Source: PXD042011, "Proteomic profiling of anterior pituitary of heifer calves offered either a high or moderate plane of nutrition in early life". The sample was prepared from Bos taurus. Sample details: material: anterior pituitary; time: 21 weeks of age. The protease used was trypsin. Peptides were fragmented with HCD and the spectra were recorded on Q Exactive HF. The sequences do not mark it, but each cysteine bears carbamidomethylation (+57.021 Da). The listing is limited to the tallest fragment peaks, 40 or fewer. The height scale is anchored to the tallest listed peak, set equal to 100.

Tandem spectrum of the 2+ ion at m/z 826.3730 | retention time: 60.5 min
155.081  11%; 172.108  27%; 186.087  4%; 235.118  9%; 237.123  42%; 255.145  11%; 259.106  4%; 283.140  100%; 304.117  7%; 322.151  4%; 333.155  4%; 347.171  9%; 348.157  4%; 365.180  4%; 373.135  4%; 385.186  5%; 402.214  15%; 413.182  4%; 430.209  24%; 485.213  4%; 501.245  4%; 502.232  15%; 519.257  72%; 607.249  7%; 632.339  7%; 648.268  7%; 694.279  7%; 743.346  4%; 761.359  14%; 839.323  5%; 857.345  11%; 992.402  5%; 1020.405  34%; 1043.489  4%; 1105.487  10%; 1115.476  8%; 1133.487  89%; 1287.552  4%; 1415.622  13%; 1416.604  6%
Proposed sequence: AGEDPHSYYLPGQFA, probability 0.99
Mods: none
Chemical formula: C76H102N18O24
Calculated mass: 1650.7314 Da
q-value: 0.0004
Specificity: one end was not made by the enzyme
Order not fixed by the main ion series: A1-D4, P5-H6, P11-G12, F14-A15
Annotation:
internal PG: 155.081
internal GQ: 186.087
internal PH: 235.118
y2: 237.123
internal PGQ: 283.140
internal PHS: 322.151
internal GQF: 333.155
y3-H2O: 347.171
y3-NH3: 348.157
y3: 365.180
b4: 373.135
internal PGQF: 430.209
internal PHSY: 485.213
y5-NH3: 502.232
y5: 519.257
b6: 607.249
y6: 632.339
b7: 694.279
internal PHSYYL: 761.359
b8-H2O: 839.323
b8: 857.345
b9: 1020.405
a10: 1105.487
b10-H2O: 1115.476
b10: 1133.487
b12: 1287.552
b13: 1415.622